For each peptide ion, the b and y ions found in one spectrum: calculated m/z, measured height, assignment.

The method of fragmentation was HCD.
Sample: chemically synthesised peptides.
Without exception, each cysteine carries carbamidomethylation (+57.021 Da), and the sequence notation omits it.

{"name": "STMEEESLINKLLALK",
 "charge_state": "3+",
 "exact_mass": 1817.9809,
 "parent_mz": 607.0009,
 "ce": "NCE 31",
 "productMz": [147.113,189.087,260.197,320.127,331.234,400.274,444.318,449.170,456.816,513.358,556.874,557.402,621.395,685.497,685.916,750.438,799.540,815.958,866.482,912.624,1025.708,1112.740,1241.783,1370.825],
 "rel": [39,73,27,2,27,5,16,4,5,5,20,21,26,11,58,94,41,100,5,31,11,18,7,6],
 "assignment": ["y1","b2","y2","b3","y3","y7++","y4","b4","y8++","y9++","y10++","y5","y11++","y6","y12++","y13++","y7","y14++","y15++","y8","y9","y10","y11","y12"]}

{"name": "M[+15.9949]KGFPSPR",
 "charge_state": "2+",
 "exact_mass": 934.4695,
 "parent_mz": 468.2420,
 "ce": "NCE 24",
 "productMz": [175.119,272.172,276.138,333.159,359.204,394.724,456.257,480.228,577.280,603.325,660.346,664.312,788.441],
 "rel": [2,4,27,8,3,8,72,21,1,17,100,2,6],
 "assignment": ["y1","y2","b2","b3","y3","y7++","y4","b4","b5","y5","y6","b6","y7"]}

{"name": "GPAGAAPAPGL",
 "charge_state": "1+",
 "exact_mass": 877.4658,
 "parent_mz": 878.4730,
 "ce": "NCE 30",
 "productMz": [155.081,226.119,283.140,286.176,354.177,357.213,425.214,454.266,522.267,525.303,593.304,747.378],
 "rel": [3,4,3,100,10,6,29,49,14,15,39,2],
 "assignment": ["b2","b3","b4","y3","b5","y4","b6","y5","b7","y6","b8","b10"]}

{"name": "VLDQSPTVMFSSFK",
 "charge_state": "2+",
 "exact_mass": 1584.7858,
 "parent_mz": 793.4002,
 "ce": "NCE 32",
 "productMz": [147.113,213.160,294.181,328.187,381.213,456.245,468.245,522.265,543.277,565.781,615.314,746.354,845.423,946.470,1043.523,1130.555,1258.614,1373.641,1486.725],
 "rel": [8,42,7,20,10,4,27,11,9,1,29,39,13,10,100,43,8,27,1],
 "assignment": ["y1","b2","y2","b3","y3","b4","y4","y9++","b5","y10++","y5","y6","y7","y8","y9","y10","y11","y12","y13"]}

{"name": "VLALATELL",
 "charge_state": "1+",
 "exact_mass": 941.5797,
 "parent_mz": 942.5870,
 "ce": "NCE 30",
 "productMz": [132.102,213.160,245.186,284.197,397.281,468.318,475.276,569.366,698.408,811.492],
 "rel": [8,30,12,100,21,20,4,7,31,5],
 "assignment": ["y1","b2","y2","b3","b4","b5","y4","b6","b7","b8"]}

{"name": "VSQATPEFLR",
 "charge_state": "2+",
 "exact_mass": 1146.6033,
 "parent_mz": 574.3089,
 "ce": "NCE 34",
 "productMz": [175.119,187.108,288.203,315.166,331.187,381.711,386.203,435.271,487.251,564.314,661.367,762.414,833.452,961.510,1048.542],
 "rel": [14,8,4,5,15,2,4,16,3,6,100,43,65,15,13],
 "assignment": ["y1","b2","y2","b3","y5++","y6++","b4","y3","b5","y4","y5","y6","y7","y8","y9"]}

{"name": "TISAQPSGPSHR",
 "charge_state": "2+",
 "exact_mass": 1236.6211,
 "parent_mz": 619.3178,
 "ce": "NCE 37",
 "productMz": [175.119,215.139,302.171,312.178,369.188,373.208,399.210,496.263,553.284,640.316,737.369,865.427,936.465,1023.497],
 "rel": [9,22,8,2,6,2,1,3,6,8,100,10,9,36],
 "assignment": ["y1","b2","b3","y2","y7++","b4","y3","y4","y5","y6","y7","y8","y9","y10"]}

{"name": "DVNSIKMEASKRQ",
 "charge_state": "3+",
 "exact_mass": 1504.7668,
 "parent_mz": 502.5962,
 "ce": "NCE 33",
 "productMz": [147.076,215.103,216.140,259.656,295.174,303.178,329.146,359.696,416.178,425.216,489.263,518.305,529.262,545.805,589.322,646.343,695.877,718.384,849.425,977.520],
 "rel": [18,27,1,5,10,5,6,2,3,10,33,14,1,16,46,100,1,14,21,10],
 "assignment": ["y1","b2","y3++","y4++","y5++","y2","b3","y6++","b4","y7++","y8++","y4","b5","y9++","y10++","y11++","y12++","y6","y7","y8"]}

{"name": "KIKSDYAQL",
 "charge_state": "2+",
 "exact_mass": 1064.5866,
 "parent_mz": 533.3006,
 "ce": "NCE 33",
 "productMz": [132.102,242.186,260.160,286.674,331.198,368.205,370.281,403.724,457.313,467.753,572.340,735.404,806.441,824.415,934.499,937.499],
 "rel": [31,12,23,3,3,9,11,22,2,14,16,30,100,22,32,6],
 "assignment": ["y1","b2","y2","b5++","y3","b6++","b3","b7++","b4","b8++","b5","b6","b7","y7","b8","y8"]}

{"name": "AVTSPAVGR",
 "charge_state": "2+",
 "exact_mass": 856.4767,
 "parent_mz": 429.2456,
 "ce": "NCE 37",
 "productMz": [171.113,175.119,232.140,250.153,272.160,293.669,331.209,402.246,456.245,499.299,586.331,687.378],
 "rel": [43,18,10,42,5,2,17,30,2,100,35,99],
 "assignment": ["b2","y1","y2","y5++","b3","y6++","y3","y4","b5","y5","y6","y7"]}